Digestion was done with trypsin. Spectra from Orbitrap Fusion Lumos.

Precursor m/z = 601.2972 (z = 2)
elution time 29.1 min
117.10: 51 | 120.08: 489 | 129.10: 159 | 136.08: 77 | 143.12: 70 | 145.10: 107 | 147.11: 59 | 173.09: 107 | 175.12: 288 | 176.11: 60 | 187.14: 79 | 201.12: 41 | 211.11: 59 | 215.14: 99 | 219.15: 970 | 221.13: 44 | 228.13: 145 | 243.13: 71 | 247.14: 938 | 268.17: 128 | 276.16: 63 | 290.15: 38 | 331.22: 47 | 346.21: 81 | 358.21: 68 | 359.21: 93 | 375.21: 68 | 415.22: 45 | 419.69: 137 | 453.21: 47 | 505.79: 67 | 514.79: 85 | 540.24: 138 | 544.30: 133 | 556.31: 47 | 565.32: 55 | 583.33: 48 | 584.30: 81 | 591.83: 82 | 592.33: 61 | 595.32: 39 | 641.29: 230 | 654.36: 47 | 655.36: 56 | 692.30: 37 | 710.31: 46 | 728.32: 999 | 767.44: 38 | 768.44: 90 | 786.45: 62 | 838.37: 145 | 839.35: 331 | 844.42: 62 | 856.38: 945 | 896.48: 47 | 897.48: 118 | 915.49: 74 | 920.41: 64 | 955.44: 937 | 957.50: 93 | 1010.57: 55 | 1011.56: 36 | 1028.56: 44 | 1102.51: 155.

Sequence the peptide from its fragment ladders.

A precursor at m/z 601.2972 with charge 2+ means a neutral mass of 1200.580 Da.

Take water plus a proton (19.018) as the start and read the y series from the C-terminus:
y1 175.12: +156.10 = R
y2 290.15: +115.03 = possibly D
y3 453.21: +163.06 = Y
y4 540.24: +87.03 = S
y5 641.29: +101.05 = T
y6 728.32: +87.03 = S
y7 856.38: +128.06 = Q
y8 955.44: +99.06 = V
y9 1102.51: +147.07 = F
From: last y ion; to: whole peptide (MH+); difference: 99.08 = V

b series, read from the N-terminus, starting from a proton (1.007):
b2 247.14: +246.13 = perhaps F + V (order unknown)
b3 346.21: +99.07 = V

These steps get as far as VFVQSTSY<gap 115.03>R, leaving the gaps open.

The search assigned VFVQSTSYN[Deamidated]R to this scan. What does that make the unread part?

N[Deamidated] accounts for the 115.03 gap (calc. 115.027).
Peptide mass: 1200.578 Da (calculated).

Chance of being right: 99%
Fragment matches:
728.32 → y6+
219.15 → a2+
856.38 → y7+
247.14 → b2+
955.44 → y8+
120.08 → Imm-F
839.35 → y7-NH3+
175.12 → y1+
641.29 → y5+
1102.51 → y9+
228.13 → internal-VQ
838.37 → y7-H2O+
540.24 → y4+
419.69 → y7-H2O++
346.21 → b3+
136.08 → Imm-Y
453.21 → y3+
710.31 → y6-H2O+
290.15 → y2+